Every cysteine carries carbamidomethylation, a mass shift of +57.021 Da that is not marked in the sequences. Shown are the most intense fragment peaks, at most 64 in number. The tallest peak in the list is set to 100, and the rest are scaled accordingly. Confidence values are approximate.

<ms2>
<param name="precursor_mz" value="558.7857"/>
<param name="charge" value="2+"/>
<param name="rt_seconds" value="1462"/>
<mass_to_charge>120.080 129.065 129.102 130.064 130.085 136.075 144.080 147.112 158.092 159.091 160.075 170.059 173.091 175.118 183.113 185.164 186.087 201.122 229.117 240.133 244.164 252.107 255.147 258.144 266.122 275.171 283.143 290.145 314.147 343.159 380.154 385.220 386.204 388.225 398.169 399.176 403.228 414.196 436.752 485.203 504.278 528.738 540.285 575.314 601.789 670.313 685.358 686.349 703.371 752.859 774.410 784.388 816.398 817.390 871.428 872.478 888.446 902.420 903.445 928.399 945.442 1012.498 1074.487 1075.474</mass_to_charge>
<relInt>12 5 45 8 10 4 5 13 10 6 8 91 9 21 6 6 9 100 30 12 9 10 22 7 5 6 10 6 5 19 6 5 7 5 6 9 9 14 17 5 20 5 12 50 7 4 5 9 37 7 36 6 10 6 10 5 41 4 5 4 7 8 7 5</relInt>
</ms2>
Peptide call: DLNAQATLDR [0.99]
Chemical formula: C45H77N15O18 | Calculated monoisotopic mass: 1115.5571 Da | Error: -0.2 ppm | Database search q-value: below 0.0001 | Species: Caenorhabditis elegans | Observed mass: 1115.557 Da | Residues whose order the peaks leave open: D1-L2
Ion assignments: 158.092 y1-NH3, 173.091 AT internal, 175.118 y1, 186.087 NA internal, 201.122 a2, 229.117 b2, 290.145 y2, 314.147 NAQ internal, 343.159 b3, 385.220 y3-H2O, 386.204 y3-NH3, 403.228 y3, 414.196 b4, 504.278 y4, 575.314 y5, 685.358 y6-H2O, 686.349 y6-NH3, 703.371 y6, 774.410 y7, 871.428 y8-NH3, 888.446 y8

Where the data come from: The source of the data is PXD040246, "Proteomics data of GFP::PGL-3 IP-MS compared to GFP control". Sample: Caenorhabditis elegans. Conditions of this sample: material: embryos; treatment: heat stress (26 °C); extract: GFP-Trap immunoprecipitation. The peptides result from digestion with trypsin. Spectra were acquired by HCD fragmentation; the instrument was Orbitrap Exploris 480.